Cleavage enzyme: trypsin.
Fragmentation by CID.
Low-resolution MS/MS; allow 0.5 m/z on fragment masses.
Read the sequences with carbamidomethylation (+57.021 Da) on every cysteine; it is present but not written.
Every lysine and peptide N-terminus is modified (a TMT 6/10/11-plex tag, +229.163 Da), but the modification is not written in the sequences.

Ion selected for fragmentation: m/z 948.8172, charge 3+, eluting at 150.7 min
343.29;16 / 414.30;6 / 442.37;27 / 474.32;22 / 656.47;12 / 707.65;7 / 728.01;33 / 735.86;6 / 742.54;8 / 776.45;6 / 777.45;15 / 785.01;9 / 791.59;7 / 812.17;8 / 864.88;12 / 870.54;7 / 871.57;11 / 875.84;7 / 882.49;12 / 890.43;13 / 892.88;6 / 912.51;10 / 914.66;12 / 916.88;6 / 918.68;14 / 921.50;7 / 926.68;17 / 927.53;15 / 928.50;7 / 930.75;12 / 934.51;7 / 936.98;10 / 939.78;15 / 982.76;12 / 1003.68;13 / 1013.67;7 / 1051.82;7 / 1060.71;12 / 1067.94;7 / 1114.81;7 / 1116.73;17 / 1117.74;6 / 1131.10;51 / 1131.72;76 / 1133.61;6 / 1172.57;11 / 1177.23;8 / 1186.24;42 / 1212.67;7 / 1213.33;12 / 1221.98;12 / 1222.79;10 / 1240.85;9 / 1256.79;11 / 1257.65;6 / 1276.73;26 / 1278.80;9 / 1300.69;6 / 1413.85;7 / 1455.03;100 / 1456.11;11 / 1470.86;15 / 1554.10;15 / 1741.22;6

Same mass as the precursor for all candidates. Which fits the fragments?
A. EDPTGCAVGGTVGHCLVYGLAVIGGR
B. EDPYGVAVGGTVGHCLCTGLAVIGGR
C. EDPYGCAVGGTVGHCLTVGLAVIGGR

Answer: B
A count of matched b and y ions gives 12 for A, 22 for B and 9 for C.

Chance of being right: 0.99
Matched peaks: 343.29 -> y7²⁺; 474.32 -> b2; 735.86 -> y14²⁺; 742.54 -> y8; 785.01 -> b14²⁺; 791.59 -> b5; 864.88 -> b15²⁺ or y17²⁺; 890.43 -> b6; 912.51 -> b16-H2O²⁺; 921.50 -> b16²⁺; 1003.68 -> y10; 1060.71 -> b8; 1116.73 -> y11; 1172.57 -> b21²⁺; 1177.23 -> y24-H2O²⁺; 1186.24 -> y24²⁺; 1213.33 -> b22-H2O²⁺; 1276.73 -> y12; 1278.80 -> b23²⁺; 1470.86 -> y14